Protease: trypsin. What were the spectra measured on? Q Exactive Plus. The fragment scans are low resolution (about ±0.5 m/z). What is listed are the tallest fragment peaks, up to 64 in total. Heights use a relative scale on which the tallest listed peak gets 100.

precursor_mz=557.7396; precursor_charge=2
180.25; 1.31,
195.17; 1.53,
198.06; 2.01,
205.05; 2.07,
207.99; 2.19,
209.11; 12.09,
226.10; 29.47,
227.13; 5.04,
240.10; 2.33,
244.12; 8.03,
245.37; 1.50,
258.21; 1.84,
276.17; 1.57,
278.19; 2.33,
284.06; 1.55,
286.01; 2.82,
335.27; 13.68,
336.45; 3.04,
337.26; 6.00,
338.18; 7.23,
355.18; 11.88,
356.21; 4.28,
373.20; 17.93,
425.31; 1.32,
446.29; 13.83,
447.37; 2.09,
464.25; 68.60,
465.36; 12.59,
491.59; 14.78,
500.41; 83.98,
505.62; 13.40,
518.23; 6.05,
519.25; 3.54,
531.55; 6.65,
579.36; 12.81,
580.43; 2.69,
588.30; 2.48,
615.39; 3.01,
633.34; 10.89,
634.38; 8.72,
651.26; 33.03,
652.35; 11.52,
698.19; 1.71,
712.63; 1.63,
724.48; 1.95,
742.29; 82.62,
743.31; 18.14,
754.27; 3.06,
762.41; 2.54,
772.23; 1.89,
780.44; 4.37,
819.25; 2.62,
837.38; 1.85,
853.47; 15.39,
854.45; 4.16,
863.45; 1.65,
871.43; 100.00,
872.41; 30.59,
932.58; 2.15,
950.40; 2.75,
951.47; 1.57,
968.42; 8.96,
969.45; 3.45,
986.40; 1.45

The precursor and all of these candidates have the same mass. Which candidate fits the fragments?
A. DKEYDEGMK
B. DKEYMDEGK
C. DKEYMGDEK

It's A: DKEYDEGMK.

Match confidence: almost certain
Annotation:
- 226.10: b2-H2O
- 244.12: b2
- 278.19: y2
- 335.27: y3
- 355.18: b3-H2O
- 373.20: b3
- 446.29: y4-H2O
- 447.37: y4-H2O isotope
- 464.25: y4
- 465.36: y4 isotope
- 500.41: y8²⁺
- 518.23: b4-H2O
- 579.36: y5
- 580.43: y5 isotope
- 633.34: b5-H2O
- 651.26: b5
- 652.35: b5 isotope
- 742.29: y6
- 743.31: y6 isotope
- 762.41: b6-H2O
- 780.44: b6
- 819.25: b7-H2O
- 837.38: b7
- 871.43: y7
- 872.41: y7 isotope
- 950.40: b8-H2O
- 968.42: b8
- 969.45: b8 isotope